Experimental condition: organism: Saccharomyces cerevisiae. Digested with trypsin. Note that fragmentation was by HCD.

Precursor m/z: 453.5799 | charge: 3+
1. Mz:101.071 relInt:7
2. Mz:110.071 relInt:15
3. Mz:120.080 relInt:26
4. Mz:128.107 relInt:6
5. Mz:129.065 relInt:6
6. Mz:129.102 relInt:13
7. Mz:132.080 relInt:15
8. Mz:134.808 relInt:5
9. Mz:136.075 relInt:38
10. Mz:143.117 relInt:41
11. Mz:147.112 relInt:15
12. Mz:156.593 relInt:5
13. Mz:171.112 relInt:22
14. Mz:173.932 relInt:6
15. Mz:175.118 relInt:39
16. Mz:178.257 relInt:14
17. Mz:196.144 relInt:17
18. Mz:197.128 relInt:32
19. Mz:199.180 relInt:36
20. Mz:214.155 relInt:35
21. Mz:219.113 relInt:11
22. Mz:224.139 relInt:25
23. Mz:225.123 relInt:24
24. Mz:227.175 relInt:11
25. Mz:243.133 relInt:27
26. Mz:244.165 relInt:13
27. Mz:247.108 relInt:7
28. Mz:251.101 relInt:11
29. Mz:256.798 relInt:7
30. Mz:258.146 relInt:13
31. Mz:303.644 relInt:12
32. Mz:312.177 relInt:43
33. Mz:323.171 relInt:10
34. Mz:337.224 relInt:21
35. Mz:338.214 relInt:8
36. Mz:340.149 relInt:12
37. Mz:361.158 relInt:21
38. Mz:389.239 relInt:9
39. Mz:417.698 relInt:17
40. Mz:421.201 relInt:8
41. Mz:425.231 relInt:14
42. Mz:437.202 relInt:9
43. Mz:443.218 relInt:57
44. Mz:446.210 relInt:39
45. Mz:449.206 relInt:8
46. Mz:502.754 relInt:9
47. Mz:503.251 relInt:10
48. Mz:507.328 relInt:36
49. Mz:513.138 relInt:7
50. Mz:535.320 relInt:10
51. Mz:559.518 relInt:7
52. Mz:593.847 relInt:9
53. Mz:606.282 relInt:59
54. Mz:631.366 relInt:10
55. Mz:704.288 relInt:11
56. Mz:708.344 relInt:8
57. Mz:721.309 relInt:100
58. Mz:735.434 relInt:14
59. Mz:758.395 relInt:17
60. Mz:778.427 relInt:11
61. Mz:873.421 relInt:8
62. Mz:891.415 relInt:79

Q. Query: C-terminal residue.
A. R (arginine).

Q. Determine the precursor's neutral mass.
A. With 1.00728 as the proton mass, (m/z − 1.00728) × 3 = 1357.718 Da.

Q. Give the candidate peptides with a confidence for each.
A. QLLLGLDYMHR (very high)

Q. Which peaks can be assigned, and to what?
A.
ion	m/z
a1	101.071
imm. H	110.071
imm. Y	136.075
LG-28 internal	143.117
y2^2	156.593
LG internal	171.112
y1	175.118
LL-28 internal	199.180
a2	214.155
b2-18	224.139
b2-17	225.123
LL internal	227.175
y4^2	303.644
y2	312.177
b3-18	337.224
y5^2	361.158
y6^2	417.698
y7-18^2	437.202
y3	443.218
y7^2	446.210
GLDY internal	449.206
y8^2	502.754
y8^2 iso1	503.251
b5-18	507.328
y4	606.282
y5-17	704.288
y5	721.309
b7-18	735.434
y7	891.415

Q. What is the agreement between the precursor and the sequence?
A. Compared with the calculated m/z (453.5798), the error amounts to +0.2 ppm.

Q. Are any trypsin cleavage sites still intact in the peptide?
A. It has none.